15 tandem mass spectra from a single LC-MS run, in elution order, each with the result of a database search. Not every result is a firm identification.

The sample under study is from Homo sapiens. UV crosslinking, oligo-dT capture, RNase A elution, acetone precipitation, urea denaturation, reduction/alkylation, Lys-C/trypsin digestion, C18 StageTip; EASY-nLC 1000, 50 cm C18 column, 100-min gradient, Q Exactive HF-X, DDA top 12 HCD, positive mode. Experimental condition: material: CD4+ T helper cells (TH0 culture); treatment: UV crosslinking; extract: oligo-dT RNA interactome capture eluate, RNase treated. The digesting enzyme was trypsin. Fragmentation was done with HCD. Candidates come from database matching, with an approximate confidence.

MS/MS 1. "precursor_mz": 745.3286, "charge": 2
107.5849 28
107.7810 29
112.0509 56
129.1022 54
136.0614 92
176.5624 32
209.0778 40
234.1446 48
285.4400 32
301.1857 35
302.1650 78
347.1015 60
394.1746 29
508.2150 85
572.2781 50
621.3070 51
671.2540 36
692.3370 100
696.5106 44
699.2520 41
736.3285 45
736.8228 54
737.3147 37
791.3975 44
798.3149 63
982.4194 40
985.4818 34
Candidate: C(+57.02)GETGH(+57.02)VAINC(+57.02)SK, 0.70; other, 0.30
Annotation:
107.5849 28 n/a
107.7810 29 n/a
112.0509 56 n/a
129.1022 54 y1-H2O
136.0614 92 n/a
176.5624 32 n/a
209.0778 40 n/a
234.1446 48 y2
285.4400 32 n/a
301.1857 35 n/a
302.1650 78 n/a
347.1015 60 b3
394.1746 29 y3
508.2150 85 y4
572.2781 50 y10^2+
621.3070 51 y5
671.2540 36 a6
692.3370 100 y6
696.5106 44 n/a
699.2520 41 b6
736.3285 45 precursor-H2O^2+
736.8228 54 precursor-NH3^2+
737.3147 37 n/a
791.3975 44 y7
798.3149 63 b7
982.4194 40 n/a
985.4818 34 y8

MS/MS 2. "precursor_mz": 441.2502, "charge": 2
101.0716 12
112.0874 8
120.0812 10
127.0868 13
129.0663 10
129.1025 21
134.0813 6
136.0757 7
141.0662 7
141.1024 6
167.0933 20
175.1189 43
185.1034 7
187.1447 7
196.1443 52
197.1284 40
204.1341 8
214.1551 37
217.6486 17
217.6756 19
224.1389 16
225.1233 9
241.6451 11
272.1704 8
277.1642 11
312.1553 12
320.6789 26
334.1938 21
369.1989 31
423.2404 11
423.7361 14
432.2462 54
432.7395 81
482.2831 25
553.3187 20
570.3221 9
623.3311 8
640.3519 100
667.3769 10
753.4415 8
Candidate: QLSALH(+57.02)R, 0.75; other, 0.25
Annotation:
101.0716 12 a1
112.0874 8 R-NH3 immonium
120.0812 10 n/a
127.0868 13 n/a
129.0663 10 n/a
129.1025 21 n/a
134.0813 6 n/a
136.0757 7 n/a
141.0662 7 n/a
141.1024 6 n/a
167.0933 20 n/a
175.1189 43 y1
185.1034 7 n/a
187.1447 7 n/a
196.1443 52 n/a
197.1284 40 n/a
204.1341 8 n/a
214.1551 37 a2
217.6486 17 n/a
217.6756 19 n/a
224.1389 16 b2-H2O
225.1233 9 b2-NH3
241.6451 11 n/a
272.1704 8 n/a
277.1642 11 y4^2+
312.1553 12 b3-NH3
320.6789 26 y5^2+
334.1938 21 n/a
369.1989 31 y2
423.2404 11 n/a
423.7361 14 n/a
432.2462 54 precursor-H2O^2+
432.7395 81 precursor-NH3^2+
482.2831 25 y3
553.3187 20 y4
570.3221 9 n/a
623.3311 8 y5-NH3
640.3519 100 y5
667.3769 10 n/a
753.4415 8 y6

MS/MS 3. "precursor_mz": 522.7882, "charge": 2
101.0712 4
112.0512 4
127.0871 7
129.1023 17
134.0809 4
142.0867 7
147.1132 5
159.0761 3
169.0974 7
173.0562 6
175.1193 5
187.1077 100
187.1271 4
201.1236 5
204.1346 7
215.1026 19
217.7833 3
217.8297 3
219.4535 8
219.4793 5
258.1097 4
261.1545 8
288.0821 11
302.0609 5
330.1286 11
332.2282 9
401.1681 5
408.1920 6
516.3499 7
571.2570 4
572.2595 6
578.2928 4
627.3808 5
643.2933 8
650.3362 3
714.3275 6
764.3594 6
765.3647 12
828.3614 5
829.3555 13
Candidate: GDDLQAIK(+57.02)K, 0.40; other, 0.60
Annotation:
101.0712 4 Q immonium
112.0512 4 n/a
127.0871 7 n/a
129.1023 17 y1-H2O
134.0809 4 n/a
142.0867 7 n/a
147.1132 5 y1
159.0761 3 n/a
169.0974 7 n/a
173.0562 6 b2
175.1193 5 n/a
187.1077 100 n/a
187.1271 4 n/a
201.1236 5 n/a
204.1346 7 n/a
215.1026 19 n/a
217.7833 3 n/a
217.8297 3 n/a
219.4535 8 n/a
219.4793 5 n/a
258.1097 4 n/a
261.1545 8 n/a
288.0821 11 b3
302.0609 5 n/a
330.1286 11 n/a
332.2282 9 y2
401.1681 5 b4
408.1920 6 n/a
516.3499 7 y4
571.2570 4 n/a
572.2595 6 n/a
578.2928 4 n/a
627.3808 5 y5-NH3
643.2933 8 n/a
650.3362 3 n/a
714.3275 6 n/a
764.3594 6 n/a
765.3647 12 n/a
828.3614 5 n/a
829.3555 13 n/a

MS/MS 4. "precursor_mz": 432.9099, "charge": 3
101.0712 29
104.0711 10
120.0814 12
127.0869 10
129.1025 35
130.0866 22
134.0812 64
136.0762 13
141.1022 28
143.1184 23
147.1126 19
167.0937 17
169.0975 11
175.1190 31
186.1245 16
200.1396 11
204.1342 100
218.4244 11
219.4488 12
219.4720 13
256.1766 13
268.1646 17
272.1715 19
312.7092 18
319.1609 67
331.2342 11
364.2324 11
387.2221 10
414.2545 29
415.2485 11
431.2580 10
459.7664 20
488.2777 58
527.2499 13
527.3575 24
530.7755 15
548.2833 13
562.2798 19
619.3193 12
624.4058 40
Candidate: (+57.02)-KEETQPPVALK, 0.25; K(+57.02)EETQPPVALK, 0.10; other, 0.65
Localization is not certain.
Annotation (first sequence):
101.0712 29 Q immonium
104.0711 10 n/a
120.0814 12 n/a
127.0869 10 n/a
129.1025 35 y1-H2O
130.0866 22 y1-NH3
134.0812 64 n/a
136.0762 13 n/a
141.1022 28 n/a
143.1184 23 n/a
147.1126 19 y1
167.0937 17 n/a
169.0975 11 n/a
175.1190 31 n/a
186.1245 16 b1
200.1396 11 n/a
204.1342 100 n/a
218.4244 11 n/a
219.4488 12 n/a
219.4720 13 n/a
256.1766 13 n/a
268.1646 17 n/a
272.1715 19 n/a
312.7092 18 y6^2+
319.1609 67 n/a
331.2342 11 y3
364.2324 11 n/a
387.2221 10 n/a
414.2545 29 n/a
415.2485 11 n/a
431.2580 10 n/a
459.7664 20 n/a
488.2777 58 n/a
527.2499 13 b4-H2O
527.3575 24 y5
530.7755 15 n/a
548.2833 13 n/a
562.2798 19 n/a
619.3193 12 n/a
624.4058 40 y6

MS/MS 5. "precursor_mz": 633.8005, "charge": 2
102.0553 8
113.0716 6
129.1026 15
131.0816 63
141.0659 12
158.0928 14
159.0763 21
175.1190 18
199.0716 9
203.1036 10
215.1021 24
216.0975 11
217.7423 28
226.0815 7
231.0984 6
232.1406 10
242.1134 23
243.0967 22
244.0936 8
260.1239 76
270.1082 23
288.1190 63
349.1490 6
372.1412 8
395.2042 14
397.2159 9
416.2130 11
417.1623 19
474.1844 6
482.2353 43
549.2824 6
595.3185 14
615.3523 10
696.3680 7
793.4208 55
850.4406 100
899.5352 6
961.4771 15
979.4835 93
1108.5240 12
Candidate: (+57.02)-TEEGPTLSYGR, 0.85; other, 0.15
Annotation:
102.0553 8 E immonium
113.0716 6 n/a
129.1026 15 n/a
131.0816 63 a1
141.0659 12 n/a
158.0928 14 y1-NH3
159.0763 21 b1
175.1190 18 y1
199.0716 9 n/a
203.1036 10 n/a
215.1021 24 n/a
216.0975 11 n/a
217.7423 28 n/a
226.0815 7 n/a
231.0984 6 n/a
232.1406 10 y2
242.1134 23 n/a
243.0967 22 n/a
244.0936 8 n/a
260.1239 76 a2
270.1082 23 b2-H2O
288.1190 63 b2
349.1490 6 n/a
372.1412 8 n/a
395.2042 14 y3
397.2159 9 y7^2+
416.2130 11 n/a
417.1623 19 b3
474.1844 6 b4
482.2353 43 y4
549.2824 6 n/a
595.3185 14 y5
615.3523 10 n/a
696.3680 7 y6
793.4208 55 y7
850.4406 100 y8
899.5352 6 n/a
961.4771 15 y9-H2O
979.4835 93 y9
1108.5240 12 y10

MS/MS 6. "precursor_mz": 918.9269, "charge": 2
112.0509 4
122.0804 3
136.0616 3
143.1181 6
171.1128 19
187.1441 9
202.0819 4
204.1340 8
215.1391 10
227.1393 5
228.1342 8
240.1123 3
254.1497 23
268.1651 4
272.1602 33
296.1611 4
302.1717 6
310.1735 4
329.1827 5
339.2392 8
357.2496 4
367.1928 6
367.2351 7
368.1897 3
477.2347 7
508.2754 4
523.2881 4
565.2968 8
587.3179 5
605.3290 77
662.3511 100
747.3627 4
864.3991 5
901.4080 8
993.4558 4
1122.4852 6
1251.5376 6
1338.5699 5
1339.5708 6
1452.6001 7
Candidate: VATLNSEEESD(+57.02)PPTYK, 0.60; VATLNSEEE(+57.02)SDPPTYK, 0.10; other, 0.30
Localization is not certain.
Annotation (first sequence):
112.0509 4 n/a
122.0804 3 n/a
136.0616 3 n/a
143.1181 6 a2
171.1128 19 b2
187.1441 9 internal TL-CO
202.0819 4 internal NS
204.1340 8 n/a
215.1391 10 internal TL
227.1393 5 n/a
228.1342 8 internal LN
240.1123 3 n/a
254.1497 23 b3-H2O
268.1651 4 n/a
272.1602 33 b3
296.1611 4 internal PPT
302.1717 6 n/a
310.1735 4 y2
329.1827 5 internal TLN
339.2392 8 n/a
357.2496 4 n/a
367.1928 6 n/a
367.2351 7 b4-H2O
368.1897 3 n/a
477.2347 7 n/a
508.2754 4 y4
523.2881 4 n/a
565.2968 8 n/a
587.3179 5 y5-H2O
605.3290 77 y5
662.3511 100 n/a
747.3627 4 n/a
864.3991 5 n/a
901.4080 8 n/a
993.4558 4 y8
1122.4852 6 y9
1251.5376 6 y10
1338.5699 5 y11
1339.5708 6 y11 13C
1452.6001 7 y12

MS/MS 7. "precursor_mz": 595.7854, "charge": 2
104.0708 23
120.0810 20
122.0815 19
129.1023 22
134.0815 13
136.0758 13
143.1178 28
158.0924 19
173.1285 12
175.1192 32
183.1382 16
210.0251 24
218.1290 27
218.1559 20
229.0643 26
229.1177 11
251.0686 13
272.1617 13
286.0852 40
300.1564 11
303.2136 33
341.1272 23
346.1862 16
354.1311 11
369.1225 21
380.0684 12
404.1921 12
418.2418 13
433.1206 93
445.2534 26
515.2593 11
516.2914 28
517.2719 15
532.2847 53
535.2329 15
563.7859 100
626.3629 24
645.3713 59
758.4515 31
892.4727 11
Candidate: MN(-17.03)GM(+15.99)LLNDRK, 0.70; other, 0.30
Annotation:
104.0708 23 n/a
120.0810 20 n/a
122.0815 19 n/a
129.1023 22 y1-H2O
134.0815 13 n/a
136.0758 13 n/a
143.1178 28 n/a
158.0924 19 n/a
173.1285 12 n/a
175.1192 32 n/a
183.1382 16 n/a
210.0251 24 n/a
218.1290 27 n/a
218.1559 20 n/a
229.0643 26 b2
229.1177 11 n/a
251.0686 13 n/a
272.1617 13 n/a
286.0852 40 b3
300.1564 11 n/a
303.2136 33 y2
341.1272 23 n/a
346.1862 16 n/a
354.1311 11 n/a
369.1225 21 b4-CH4SO
380.0684 12 n/a
404.1921 12 n/a
418.2418 13 y3
433.1206 93 b4
445.2534 26 n/a
515.2593 11 y4-NH3
516.2914 28 n/a
517.2719 15 n/a
532.2847 53 y4
535.2329 15 n/a
563.7859 100 precursor-CH4SO^2+
626.3629 24 n/a
645.3713 59 y5
758.4515 31 y6
892.4727 11 n/a

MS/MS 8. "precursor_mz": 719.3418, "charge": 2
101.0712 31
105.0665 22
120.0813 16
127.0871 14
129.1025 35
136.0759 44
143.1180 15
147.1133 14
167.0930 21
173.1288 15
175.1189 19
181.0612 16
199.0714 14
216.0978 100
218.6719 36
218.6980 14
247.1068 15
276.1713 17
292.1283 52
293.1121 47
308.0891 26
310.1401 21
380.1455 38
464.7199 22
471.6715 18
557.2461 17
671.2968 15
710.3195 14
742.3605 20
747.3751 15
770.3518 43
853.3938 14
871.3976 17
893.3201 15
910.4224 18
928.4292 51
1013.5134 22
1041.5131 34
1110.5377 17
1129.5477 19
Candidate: AYQH(+57.02)GGVTGLSQY, 0.65; (+57.02)-AYQHGGVTGLSQY, 0.05; other, 0.30
Localization is not certain.
Annotation (first sequence):
101.0712 31 Q immonium
105.0665 22 n/a
120.0813 16 n/a
127.0871 14 n/a
129.1025 35 n/a
136.0759 44 Y immonium
143.1180 15 n/a
147.1133 14 n/a
167.0930 21 n/a
173.1288 15 n/a
175.1189 19 n/a
181.0612 16 n/a
199.0714 14 n/a
216.0978 100 n/a
218.6719 36 n/a
218.6980 14 n/a
247.1068 15 n/a
276.1713 17 n/a
292.1283 52 y2-H2O
293.1121 47 y2-NH3
308.0891 26 n/a
310.1401 21 y2
380.1455 38 y3-NH3
464.7199 22 b9^2+
471.6715 18 n/a
557.2461 17 b4
671.2968 15 b6
710.3195 14 n/a
742.3605 20 a7
747.3751 15 n/a
770.3518 43 b7
853.3938 14 b8-H2O
871.3976 17 b8
893.3201 15 n/a
910.4224 18 b9-H2O
928.4292 51 b9
1013.5134 22 a10
1041.5131 34 b10
1110.5377 17 b11-H2O
1129.5477 19 n/a

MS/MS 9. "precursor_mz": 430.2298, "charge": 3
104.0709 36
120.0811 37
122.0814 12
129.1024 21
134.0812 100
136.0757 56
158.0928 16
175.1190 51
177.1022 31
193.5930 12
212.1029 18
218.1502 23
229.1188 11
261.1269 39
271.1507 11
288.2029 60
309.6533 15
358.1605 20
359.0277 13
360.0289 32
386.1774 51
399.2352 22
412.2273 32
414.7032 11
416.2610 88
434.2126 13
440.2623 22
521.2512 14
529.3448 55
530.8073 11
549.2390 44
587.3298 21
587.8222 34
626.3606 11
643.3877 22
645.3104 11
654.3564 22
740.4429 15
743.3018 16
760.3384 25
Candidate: N(+0.98)NRYPNLQLR, 0.75; NN(+0.98)RYPNLQLR, 0.25
Localization is not certain.
Annotation (first sequence):
104.0709 36 n/a
120.0811 37 n/a
122.0814 12 n/a
129.1024 21 n/a
134.0812 100 n/a
136.0757 56 Y immonium
158.0928 16 y1-NH3
175.1190 51 y1
177.1022 31 n/a
193.5930 12 b3^2+
212.1029 18 internal PN
218.1502 23 n/a
229.1188 11 n/a
261.1269 39 n/a
271.1507 11 internal NR
288.2029 60 y2
309.6533 15 n/a
358.1605 20 n/a
359.0277 13 n/a
360.0289 32 n/a
386.1774 51 b3
399.2352 22 y3-NH3
412.2273 32 n/a
414.7032 11 n/a
416.2610 88 y3
434.2126 13 internal NRY
440.2623 22 n/a
521.2512 14 n/a
529.3448 55 y4
530.8073 11 n/a
549.2390 44 b4
587.3298 21 y9^2+
587.8222 34 n/a
626.3606 11 y5-NH3
643.3877 22 y5
645.3104 11 n/a
654.3564 22 n/a
740.4429 15 y6
743.3018 16 n/a
760.3384 25 b6

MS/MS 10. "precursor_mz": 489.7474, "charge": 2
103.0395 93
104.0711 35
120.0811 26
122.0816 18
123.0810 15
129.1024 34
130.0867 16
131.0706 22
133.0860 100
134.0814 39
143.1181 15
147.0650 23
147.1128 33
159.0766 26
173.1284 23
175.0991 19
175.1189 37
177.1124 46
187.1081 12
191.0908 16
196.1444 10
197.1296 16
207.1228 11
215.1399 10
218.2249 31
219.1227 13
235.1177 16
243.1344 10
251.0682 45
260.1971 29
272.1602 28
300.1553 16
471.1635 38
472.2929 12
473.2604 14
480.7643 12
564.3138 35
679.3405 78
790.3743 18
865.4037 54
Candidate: IE(+57.02)DFLER, 0.70; (+57.02)-IEDFLER, 0.05; other, 0.25
Localization is not certain.
Annotation (first sequence):
103.0395 93 n/a
104.0711 35 n/a
120.0811 26 F immonium
122.0816 18 n/a
123.0810 15 n/a
129.1024 34 n/a
130.0867 16 n/a
131.0706 22 n/a
133.0860 100 n/a
134.0814 39 n/a
143.1181 15 n/a
147.0650 23 n/a
147.1128 33 n/a
159.0766 26 n/a
173.1284 23 n/a
175.0991 19 n/a
175.1189 37 y1
177.1124 46 n/a
187.1081 12 n/a
191.0908 16 n/a
196.1444 10 n/a
197.1296 16 n/a
207.1228 11 n/a
215.1399 10 n/a
218.2249 31 n/a
219.1227 13 n/a
235.1177 16 n/a
243.1344 10 n/a
251.0682 45 n/a
260.1971 29 n/a
272.1602 28 a2
300.1553 16 b2
471.1635 38 n/a
472.2929 12 n/a
473.2604 14 n/a
480.7643 12 n/a
564.3138 35 y4
679.3405 78 y5
790.3743 18 n/a
865.4037 54 y6

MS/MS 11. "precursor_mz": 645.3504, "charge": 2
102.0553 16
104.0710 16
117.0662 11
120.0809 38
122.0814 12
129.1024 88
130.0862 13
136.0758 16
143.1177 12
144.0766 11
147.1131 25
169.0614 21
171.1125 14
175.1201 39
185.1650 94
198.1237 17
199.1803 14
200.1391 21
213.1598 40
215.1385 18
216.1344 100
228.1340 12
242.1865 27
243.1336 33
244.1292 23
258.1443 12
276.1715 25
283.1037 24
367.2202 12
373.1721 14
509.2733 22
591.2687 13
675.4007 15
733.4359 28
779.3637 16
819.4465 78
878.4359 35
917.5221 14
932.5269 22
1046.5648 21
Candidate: (+57.02)-SVEEISTLVQK, 0.35; other, 0.65
Annotation:
102.0553 16 E immonium
104.0710 16 n/a
117.0662 11 a1
120.0809 38 n/a
122.0814 12 n/a
129.1024 88 y1-H2O
130.0862 13 y1-NH3
136.0758 16 n/a
143.1177 12 n/a
144.0766 11 n/a
147.1131 25 y1
169.0614 21 n/a
171.1125 14 n/a
175.1201 39 n/a
185.1650 94 n/a
198.1237 17 n/a
199.1803 14 n/a
200.1391 21 n/a
213.1598 40 n/a
215.1385 18 n/a
216.1344 100 a2
228.1340 12 n/a
242.1865 27 n/a
243.1336 33 n/a
244.1292 23 b2
258.1443 12 y2-NH3
276.1715 25 n/a
283.1037 24 n/a
367.2202 12 n/a
373.1721 14 b3
509.2733 22 n/a
591.2687 13 n/a
675.4007 15 y6
733.4359 28 n/a
779.3637 16 n/a
819.4465 78 n/a
878.4359 35 n/a
917.5221 14 y8
932.5269 22 n/a
1046.5648 21 y9

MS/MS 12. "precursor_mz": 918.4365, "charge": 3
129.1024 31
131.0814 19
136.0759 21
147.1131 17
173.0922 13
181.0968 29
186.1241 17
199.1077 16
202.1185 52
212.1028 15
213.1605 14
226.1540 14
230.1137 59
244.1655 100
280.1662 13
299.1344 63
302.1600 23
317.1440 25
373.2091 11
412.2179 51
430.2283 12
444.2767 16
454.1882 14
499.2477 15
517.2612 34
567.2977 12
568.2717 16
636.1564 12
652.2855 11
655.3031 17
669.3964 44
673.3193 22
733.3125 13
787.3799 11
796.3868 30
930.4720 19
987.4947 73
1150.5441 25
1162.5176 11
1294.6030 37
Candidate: (+57.02)-TASISSSPSEGTPTVGSYGC(+57.02)TPQSLPK, 0.75; other, 0.25
Annotation:
129.1024 31 y1-H2O
131.0814 19 a1
136.0759 21 Y immonium
147.1131 17 y1
173.0922 13 n/a
181.0968 29 internal TP-H2O
186.1241 17 n/a
199.1077 16 internal TP
202.1185 52 a2
212.1028 15 b2-H2O
213.1605 14 n/a
226.1540 14 y2-H2O
230.1137 59 b2
244.1655 100 y2
280.1662 13 n/a
299.1344 63 b3-H2O
302.1600 23 n/a
317.1440 25 b3
373.2091 11 n/a
412.2179 51 b4-H2O
430.2283 12 b4
444.2767 16 y4
454.1882 14 n/a
499.2477 15 b5-H2O
517.2612 34 b5
567.2977 12 n/a
568.2717 16 n/a
636.1564 12 n/a
652.2855 11 n/a
655.3031 17 n/a
669.3964 44 y6
673.3193 22 b7-H2O
733.3125 13 n/a
787.3799 11 y15-H2O^2+
796.3868 30 y15^2+
930.4720 19 y8
987.4947 73 y9
1150.5441 25 y10
1162.5176 11 b12
1294.6030 37 y12

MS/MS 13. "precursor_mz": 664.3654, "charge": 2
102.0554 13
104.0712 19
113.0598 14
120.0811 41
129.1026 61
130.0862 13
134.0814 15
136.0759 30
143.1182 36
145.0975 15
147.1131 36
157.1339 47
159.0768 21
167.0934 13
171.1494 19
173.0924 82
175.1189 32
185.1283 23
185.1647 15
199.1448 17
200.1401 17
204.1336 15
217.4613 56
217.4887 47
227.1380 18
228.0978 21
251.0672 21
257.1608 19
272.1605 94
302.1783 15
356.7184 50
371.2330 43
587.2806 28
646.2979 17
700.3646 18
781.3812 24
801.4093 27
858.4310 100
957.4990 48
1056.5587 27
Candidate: TAVVVGTITD(-18.01)DVR, 0.35; TAVVVGTITDD(-18.01)VR, 0.35; TAVVVGTIT(-18.01)DDVR, 0.20
Localization is not certain.
Annotation (first sequence):
102.0554 13 n/a
104.0712 19 n/a
113.0598 14 n/a
120.0811 41 n/a
129.1026 61 n/a
130.0862 13 n/a
134.0814 15 n/a
136.0759 30 n/a
143.1182 36 n/a
145.0975 15 a2
147.1131 36 n/a
157.1339 47 n/a
159.0768 21 internal GT
167.0934 13 n/a
171.1494 19 internal VV-CO
173.0924 82 b2
175.1189 32 y1
185.1283 23 n/a
185.1647 15 n/a
199.1448 17 internal VV
200.1401 17 n/a
204.1336 15 n/a
217.4613 56 n/a
217.4887 47 n/a
227.1380 18 n/a
228.0978 21 n/a
251.0672 21 n/a
257.1608 19 y2-NH3
272.1605 94 b3
302.1783 15 n/a
356.7184 50 n/a
371.2330 43 b4
587.2806 28 y5
646.2979 17 n/a
700.3646 18 y6
781.3812 24 n/a
801.4093 27 y7
858.4310 100 y8
957.4990 48 y9
1056.5587 27 y10

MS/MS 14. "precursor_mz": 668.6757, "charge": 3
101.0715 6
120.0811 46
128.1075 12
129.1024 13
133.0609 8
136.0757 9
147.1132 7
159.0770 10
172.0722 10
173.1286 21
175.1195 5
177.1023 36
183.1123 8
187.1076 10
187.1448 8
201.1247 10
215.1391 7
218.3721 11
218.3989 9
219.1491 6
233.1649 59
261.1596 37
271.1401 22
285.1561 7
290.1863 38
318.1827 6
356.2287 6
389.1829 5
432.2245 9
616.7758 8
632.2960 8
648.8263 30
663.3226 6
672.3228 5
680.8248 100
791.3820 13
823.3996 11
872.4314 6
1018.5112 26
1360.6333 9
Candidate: LFVGNLPPDITEEEM(+15.99)RK, 0.40; other, 0.60
Annotation:
101.0715 6 n/a
120.0811 46 F immonium
128.1075 12 n/a
129.1024 13 y1-H2O
133.0609 8 n/a
136.0757 9 n/a
147.1132 7 y1
159.0770 10 n/a
172.0722 10 internal GN
173.1286 21 n/a
175.1195 5 n/a
177.1023 36 n/a
183.1123 8 n/a
187.1076 10 n/a
187.1448 8 internal IT-CO
201.1247 10 n/a
215.1391 7 internal IT
218.3721 11 n/a
218.3989 9 n/a
219.1491 6 n/a
233.1649 59 a2
261.1596 37 b2
271.1401 22 internal VGN
285.1561 7 internal GNL
290.1863 38 n/a
318.1827 6 n/a
356.2287 6 n/a
389.1829 5 n/a
432.2245 9 n/a
616.7758 8 n/a
632.2960 8 y10^2+
648.8263 30 y11-CH4SO^2+
663.3226 6 n/a
672.3228 5 n/a
680.8248 100 y11^2+
791.3820 13 n/a
823.3996 11 n/a
872.4314 6 y15^2+
1018.5112 26 n/a
1360.6333 9 y11

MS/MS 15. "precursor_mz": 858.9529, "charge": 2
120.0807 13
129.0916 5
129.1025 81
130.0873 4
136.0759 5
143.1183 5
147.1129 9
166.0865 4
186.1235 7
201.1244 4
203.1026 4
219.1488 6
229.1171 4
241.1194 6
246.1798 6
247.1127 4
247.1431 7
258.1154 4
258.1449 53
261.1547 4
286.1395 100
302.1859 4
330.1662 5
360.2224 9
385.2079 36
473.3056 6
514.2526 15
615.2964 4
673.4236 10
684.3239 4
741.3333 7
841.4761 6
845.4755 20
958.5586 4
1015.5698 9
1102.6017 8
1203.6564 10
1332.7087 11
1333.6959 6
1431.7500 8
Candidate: (+57.02)-VEVETSGIGDSLLNVK, 0.65; VE(+57.02)VETSGIGDSLLNVK, 0.10; other, 0.25
Localization is not certain.
Annotation (first sequence):
120.0807 13 n/a
129.0916 5 n/a
129.1025 81 a1
130.0873 4 y1-NH3
136.0759 5 n/a
143.1183 5 n/a
147.1129 9 y1
166.0865 4 n/a
186.1235 7 n/a
201.1244 4 internal SL
203.1026 4 n/a
219.1488 6 n/a
229.1171 4 internal EV
241.1194 6 n/a
246.1798 6 y2
247.1127 4 n/a
247.1431 7 n/a
258.1154 4 n/a
258.1449 53 a2
261.1547 4 n/a
286.1395 100 b2
302.1859 4 n/a
330.1662 5 internal VET
360.2224 9 y3
385.2079 36 b3
473.3056 6 y4
514.2526 15 b4
615.2964 4 b5
673.4236 10 y6
684.3239 4 b6-H2O
741.3333 7 b7-H2O
841.4761 6 n/a
845.4755 20 y8
958.5586 4 y9
1015.5698 9 y10
1102.6017 8 y11
1203.6564 10 y12
1332.7087 11 y13
1333.6959 6 n/a
1431.7500 8 y14